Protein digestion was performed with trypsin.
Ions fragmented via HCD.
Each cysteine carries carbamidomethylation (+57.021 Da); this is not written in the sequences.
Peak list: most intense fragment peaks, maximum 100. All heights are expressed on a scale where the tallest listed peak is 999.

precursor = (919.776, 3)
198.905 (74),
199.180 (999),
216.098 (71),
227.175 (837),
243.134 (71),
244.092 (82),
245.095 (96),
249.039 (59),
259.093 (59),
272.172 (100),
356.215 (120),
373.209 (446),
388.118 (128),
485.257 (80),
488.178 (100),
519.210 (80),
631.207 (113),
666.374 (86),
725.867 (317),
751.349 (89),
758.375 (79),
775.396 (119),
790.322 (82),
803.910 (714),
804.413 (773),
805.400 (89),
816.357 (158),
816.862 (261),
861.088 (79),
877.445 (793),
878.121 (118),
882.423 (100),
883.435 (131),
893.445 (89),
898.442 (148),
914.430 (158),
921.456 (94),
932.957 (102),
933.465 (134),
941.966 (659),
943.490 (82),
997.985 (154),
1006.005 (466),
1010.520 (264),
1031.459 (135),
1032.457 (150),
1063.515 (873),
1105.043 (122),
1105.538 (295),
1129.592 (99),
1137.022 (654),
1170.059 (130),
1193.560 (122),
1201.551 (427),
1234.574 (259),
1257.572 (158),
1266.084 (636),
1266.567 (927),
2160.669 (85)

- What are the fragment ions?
  921.46 is y7, 725.87 is y12(2+), 775.40 is y13(2+), 803.91 is y14(2+), 877.45 is y15(2+), 941.97 is y16(2+), 1006.01 is y17(2+), 1063.52 is y18(2+), 1137.02 is y19(2+), 1201.55 is y20(2+), 1266.08 is y21(2+), 227.18 is b2, 356.22 is b3, 485.26 is b4, 932.96 is y16-H2O(2+), 933.47 is y16-NH3(2+), 1257.57 is y21-NH3(2+), 199.18 is a2, 898.44 is precursor-CH4SO(3+), 216.10 is int DQ-CO, 243.13 is int LE, 244.09 is int DQ, 259.09 is int EE, 519.21 is int LEEM(ox), 804.41 is y14(2+) iso1

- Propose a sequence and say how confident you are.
  1) LLEEM(ox)DQEFGVSTLVEEEFGQRR	0.99

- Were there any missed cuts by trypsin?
  After R22; 1 in total.

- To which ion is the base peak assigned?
  Assignment for m/z 199.180: a2, i.e. the first 2 residues (LL), charge 1+, minus CO.